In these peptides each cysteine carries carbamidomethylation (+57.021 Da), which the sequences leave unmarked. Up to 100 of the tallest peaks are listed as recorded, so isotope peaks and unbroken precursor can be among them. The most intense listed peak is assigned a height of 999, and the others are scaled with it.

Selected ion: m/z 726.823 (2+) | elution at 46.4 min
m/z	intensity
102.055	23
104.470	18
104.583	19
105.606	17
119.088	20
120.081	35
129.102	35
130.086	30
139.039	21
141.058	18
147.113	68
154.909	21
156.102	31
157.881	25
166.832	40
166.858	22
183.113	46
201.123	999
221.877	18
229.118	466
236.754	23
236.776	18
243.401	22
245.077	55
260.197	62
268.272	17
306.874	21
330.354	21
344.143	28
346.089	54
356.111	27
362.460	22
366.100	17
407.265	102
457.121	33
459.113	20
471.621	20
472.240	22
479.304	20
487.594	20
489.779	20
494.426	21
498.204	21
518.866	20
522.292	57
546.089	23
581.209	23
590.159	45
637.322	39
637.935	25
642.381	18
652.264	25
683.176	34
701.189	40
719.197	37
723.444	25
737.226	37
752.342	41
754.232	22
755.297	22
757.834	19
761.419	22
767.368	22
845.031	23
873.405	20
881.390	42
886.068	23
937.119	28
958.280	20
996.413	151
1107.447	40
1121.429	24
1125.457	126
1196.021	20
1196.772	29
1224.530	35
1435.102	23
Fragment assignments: 147.113 is y1, 260.197 is y2, 407.265 is y3, 522.292 is y4, 637.322 is y5, 752.342 is y6, 881.390 is y7, 996.413 is y8, 1125.457 is y9, 1224.530 is y10, 229.118 is b2, 129.102 is y1-H2O, 130.086 is y1-NH3, 1107.447 is y9-H2O, 201.123 is a2, 245.077 is int ED, 344.143 is int VED, 346.089 is int DDD, 102.055 is Imm-E, 120.081 is Imm-F
Ranked matches:
1. DIVEDEDDDFLK (confidence 0.99)
Chemical formula: C62H93N13O27
Calculated monoisotopic mass: 1451.6304 Da
Bond coverage: 10 of 11
Taxon: Homo sapiens
Measured neutral mass: 1451.631 Da
Order not fixed by the main ion series: D1-I2

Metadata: The sample is from Homo sapiens. Recorded for this sample: clinical group: histologically normal; time: adult; material: adrenal gland; extract: basic reversed-phase peptide fractionation; method: basic reversed-phase fractionation, LTQ Orbitrap Velos; fraction: 33. Digestion enzyme: trypsin. Precursor fragmentation: HCD.